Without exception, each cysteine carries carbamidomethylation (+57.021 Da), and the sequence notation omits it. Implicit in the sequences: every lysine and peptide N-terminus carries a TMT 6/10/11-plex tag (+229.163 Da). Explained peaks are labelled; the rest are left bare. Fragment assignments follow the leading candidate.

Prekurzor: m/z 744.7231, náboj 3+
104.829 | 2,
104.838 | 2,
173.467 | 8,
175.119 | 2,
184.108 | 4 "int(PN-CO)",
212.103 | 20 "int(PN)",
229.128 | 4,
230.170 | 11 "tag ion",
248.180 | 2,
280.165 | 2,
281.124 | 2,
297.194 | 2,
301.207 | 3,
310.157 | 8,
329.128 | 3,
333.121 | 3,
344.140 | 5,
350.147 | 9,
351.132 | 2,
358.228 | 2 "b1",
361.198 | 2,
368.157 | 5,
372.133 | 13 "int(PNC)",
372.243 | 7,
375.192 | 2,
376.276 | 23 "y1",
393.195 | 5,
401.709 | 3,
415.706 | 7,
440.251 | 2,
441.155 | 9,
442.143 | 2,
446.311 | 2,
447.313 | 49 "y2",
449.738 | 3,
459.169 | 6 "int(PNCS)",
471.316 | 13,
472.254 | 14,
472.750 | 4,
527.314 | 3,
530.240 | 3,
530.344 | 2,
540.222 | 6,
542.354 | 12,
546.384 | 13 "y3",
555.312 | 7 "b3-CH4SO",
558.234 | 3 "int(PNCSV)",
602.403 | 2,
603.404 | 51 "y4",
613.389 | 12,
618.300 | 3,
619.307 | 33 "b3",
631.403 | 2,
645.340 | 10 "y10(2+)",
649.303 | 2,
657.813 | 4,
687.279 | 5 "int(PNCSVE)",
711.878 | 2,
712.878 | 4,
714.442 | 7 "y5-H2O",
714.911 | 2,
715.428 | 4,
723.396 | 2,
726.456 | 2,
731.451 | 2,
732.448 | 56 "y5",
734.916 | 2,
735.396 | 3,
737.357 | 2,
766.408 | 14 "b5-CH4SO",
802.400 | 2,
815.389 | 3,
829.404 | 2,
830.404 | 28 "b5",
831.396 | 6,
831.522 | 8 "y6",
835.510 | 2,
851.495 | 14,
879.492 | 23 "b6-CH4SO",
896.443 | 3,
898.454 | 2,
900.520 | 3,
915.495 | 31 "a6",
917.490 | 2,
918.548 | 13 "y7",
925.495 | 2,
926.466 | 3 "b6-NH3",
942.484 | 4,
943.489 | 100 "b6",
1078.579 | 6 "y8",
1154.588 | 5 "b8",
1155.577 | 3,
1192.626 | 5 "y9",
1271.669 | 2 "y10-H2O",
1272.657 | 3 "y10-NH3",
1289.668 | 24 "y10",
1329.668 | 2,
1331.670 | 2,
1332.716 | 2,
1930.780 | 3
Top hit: QNM(ox)PNIPNCSVEGVAK (confident, 99%)
Modifications: oxidation on M3; Chemical formula: C88[13C]8H160N24[15N]2O30S2; Precursor error: +1.4 ppm; Explained intensity: 68%; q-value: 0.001; From protein: transketolase (CHLRE_02g080200v5, A8IAN1); Position in protein: 574-589; Protein's organism: Chlamydomonas reinhardtii; Order taken from the database: N2-M3, P4-N5

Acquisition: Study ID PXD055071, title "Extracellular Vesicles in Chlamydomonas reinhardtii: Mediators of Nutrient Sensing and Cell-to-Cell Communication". Species sampled: Chlamydomonas reinhardtii. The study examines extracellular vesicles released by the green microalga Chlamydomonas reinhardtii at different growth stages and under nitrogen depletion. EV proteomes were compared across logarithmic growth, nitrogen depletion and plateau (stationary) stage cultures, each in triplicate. Experimental condition: material: extracellular vesicles from culture medium. The peptides come from proteins digested with trypsin. MS instrument: Orbitrap Fusion | fragmentation: HCD.